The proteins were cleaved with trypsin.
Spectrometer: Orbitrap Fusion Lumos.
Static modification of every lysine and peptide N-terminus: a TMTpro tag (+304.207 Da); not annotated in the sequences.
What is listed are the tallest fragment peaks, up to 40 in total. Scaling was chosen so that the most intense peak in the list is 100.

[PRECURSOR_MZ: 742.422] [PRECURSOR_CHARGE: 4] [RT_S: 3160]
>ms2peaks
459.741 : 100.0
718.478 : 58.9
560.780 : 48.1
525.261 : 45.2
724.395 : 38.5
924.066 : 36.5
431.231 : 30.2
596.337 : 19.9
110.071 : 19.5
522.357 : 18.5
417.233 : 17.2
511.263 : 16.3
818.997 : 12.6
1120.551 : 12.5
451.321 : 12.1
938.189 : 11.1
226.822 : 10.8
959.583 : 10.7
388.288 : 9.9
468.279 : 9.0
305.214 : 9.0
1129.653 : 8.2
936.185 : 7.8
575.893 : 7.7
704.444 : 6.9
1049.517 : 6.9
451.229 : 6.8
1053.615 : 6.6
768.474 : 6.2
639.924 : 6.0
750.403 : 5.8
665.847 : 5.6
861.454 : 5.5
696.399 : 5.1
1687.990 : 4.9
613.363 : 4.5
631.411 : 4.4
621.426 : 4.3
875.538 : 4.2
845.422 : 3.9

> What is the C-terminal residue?
Lysine, written K.

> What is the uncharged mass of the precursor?
Subtract 1.00728 from the m/z and multiply the result by 4: 2965.659 Da.

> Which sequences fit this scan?
YQQHGMAPLTQEQKPVAK (secure)

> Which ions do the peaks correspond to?
110.071 [imm. H], 305.214 [cleaved tag], 431.231 [b4 2+], 451.229 [b5-NH3 2+], 451.321 [y1], 459.741 [b5 2+], 468.279 [b1], 522.357 [y2], 525.261 [b6 2+], 560.780 [b7 2+], 575.893 [y5 2+], 596.337 [b2], 621.426 [y3], 631.411 [y6-NH3 2+], 639.924 [y6 2+], 665.847 [b9 2+], 696.399 [a3], 704.444 [y7 2+], 718.478 [y4], 724.395 [b3], 750.403 [b14 3+], 768.474 [y8 2+], 818.997 [y9 2+], 861.454 [b4], 875.538 [y10 2+], 924.066 [y11 2+], 959.583 [y12 2+], 1049.517 [b6], 1053.615 [y14 2+], 1120.551 [b7]

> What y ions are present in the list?
y1, y2, y3, y4, y5, y6, y7, y8, y9, y10, y11, y12 and y14.

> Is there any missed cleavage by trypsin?
There are none.

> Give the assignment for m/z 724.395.
The peak at m/z 724.395 is b3: the first 3 residues (YQQ), charge 1+.